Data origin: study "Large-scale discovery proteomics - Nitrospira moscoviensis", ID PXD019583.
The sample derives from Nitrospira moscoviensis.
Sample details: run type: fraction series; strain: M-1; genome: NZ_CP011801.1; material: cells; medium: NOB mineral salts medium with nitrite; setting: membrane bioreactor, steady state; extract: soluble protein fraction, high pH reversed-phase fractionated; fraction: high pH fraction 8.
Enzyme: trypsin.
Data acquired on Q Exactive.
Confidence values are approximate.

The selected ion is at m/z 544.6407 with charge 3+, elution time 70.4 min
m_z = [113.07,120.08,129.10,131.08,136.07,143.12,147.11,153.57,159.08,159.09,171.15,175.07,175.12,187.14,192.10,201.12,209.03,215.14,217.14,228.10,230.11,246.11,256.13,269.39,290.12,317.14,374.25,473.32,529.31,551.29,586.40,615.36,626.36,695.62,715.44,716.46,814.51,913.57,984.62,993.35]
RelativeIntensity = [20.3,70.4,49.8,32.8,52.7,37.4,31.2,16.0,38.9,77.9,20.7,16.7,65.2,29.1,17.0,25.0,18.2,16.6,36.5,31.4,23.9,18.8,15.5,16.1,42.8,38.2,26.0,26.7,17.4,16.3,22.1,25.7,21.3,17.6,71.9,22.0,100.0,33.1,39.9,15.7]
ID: TGMLSSAAVVELVAKR - 99%
Calculated mass: 1630.9076 Da
Matched intensity: 48%
Source protein: hydroxymethylpyrimidine kinase (thiD, A0A0K2G988)
Protein's organism: Nitrospira moscoviensis
Residues whose order the peaks leave open: T1-G2, S5-A7, A14-K15
Ions assigned: 814.51: y7, 715.44: y6, 175.12: y1, 290.12: b3, 984.62: y9, 159.08: b2, 317.14: int SSAA, 913.57: y8, 131.08: a2, 228.10: int SSA-H2O, 473.32: y4, 374.25: y3, 615.36: y12++, 230.11: int SAA, 586.40: y5, 246.11: int SSA